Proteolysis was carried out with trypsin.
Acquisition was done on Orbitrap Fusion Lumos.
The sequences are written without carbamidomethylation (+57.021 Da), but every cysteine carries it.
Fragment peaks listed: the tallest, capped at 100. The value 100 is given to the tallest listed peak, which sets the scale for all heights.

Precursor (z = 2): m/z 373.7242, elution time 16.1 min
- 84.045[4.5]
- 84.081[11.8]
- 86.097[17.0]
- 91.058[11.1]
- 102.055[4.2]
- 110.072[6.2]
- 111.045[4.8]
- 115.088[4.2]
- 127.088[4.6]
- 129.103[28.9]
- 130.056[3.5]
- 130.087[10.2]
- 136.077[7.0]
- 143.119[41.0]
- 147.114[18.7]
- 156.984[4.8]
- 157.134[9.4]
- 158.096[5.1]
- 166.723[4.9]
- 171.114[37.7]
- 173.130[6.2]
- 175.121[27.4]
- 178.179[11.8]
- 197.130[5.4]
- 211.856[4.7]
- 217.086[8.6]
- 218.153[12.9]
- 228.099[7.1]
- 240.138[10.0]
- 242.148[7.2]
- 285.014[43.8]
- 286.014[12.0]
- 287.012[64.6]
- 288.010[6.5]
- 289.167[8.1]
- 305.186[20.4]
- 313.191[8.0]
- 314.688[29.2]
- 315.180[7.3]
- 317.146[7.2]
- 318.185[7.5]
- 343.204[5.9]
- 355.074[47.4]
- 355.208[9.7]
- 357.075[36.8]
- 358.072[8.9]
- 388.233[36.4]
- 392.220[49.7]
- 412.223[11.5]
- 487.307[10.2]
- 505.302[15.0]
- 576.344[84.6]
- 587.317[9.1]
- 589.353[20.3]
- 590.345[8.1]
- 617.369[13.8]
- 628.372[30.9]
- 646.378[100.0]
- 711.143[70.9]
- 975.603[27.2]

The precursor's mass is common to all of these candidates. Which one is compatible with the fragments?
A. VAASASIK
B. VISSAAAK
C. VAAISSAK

VAAISSAK, labeled C. The number of matched b and y ions is 5 for A, 2 for B and 7 for C.

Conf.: very high, 99%
Labelled peaks: 84.081 imm(K-NH3), 86.097 imm(L/I), 129.103 y1-H2O, 130.087 y1-NH3, 143.119 a2, 147.114 y1, 171.114 b2, 218.153 y2, 305.186 y3, 343.204 internal AAIS, 392.220 y4, 505.302 y5, 576.344 y6